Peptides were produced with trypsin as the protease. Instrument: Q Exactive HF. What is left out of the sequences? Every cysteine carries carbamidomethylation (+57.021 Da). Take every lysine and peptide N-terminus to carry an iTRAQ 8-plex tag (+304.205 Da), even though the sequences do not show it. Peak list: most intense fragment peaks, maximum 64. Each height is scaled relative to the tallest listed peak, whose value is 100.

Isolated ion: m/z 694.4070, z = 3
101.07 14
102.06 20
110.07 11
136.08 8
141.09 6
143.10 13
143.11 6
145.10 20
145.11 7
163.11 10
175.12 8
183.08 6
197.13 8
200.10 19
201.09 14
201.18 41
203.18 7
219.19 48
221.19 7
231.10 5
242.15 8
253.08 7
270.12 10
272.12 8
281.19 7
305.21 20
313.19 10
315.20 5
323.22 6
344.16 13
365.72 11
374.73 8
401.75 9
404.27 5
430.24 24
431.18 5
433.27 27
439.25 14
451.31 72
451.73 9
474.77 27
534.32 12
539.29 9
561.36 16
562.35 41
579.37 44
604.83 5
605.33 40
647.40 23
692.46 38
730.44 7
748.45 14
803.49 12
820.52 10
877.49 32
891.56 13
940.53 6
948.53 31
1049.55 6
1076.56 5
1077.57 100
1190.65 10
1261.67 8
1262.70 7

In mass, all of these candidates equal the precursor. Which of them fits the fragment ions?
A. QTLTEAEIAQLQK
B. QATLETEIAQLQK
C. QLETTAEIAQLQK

Answer: A

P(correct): 0.99
Peaks accounted for: b7 (1077.57) | y1 (451.31) | y2 (579.37) | y2-NH3 (562.35) | y3 (692.46) | b5 (877.49) | b6 (948.53) | b1 (433.27) | b3 (647.40) | immonium E (102.06) | int AQ (200.10) | y2-H2O (561.36) | int EA (201.09) | b4 (748.45) | immonium Q (101.07) | y5 (891.56) | y4-NH3 (803.49) | b2 (534.32) | b8 (1190.65) | y4 (820.52) | int IAQ (313.19) | b9 (1261.67) | int QL (242.15) | b4-H2O (730.44) | int EA-H2O (183.08) | int TEAE (431.18) | int TE (231.10)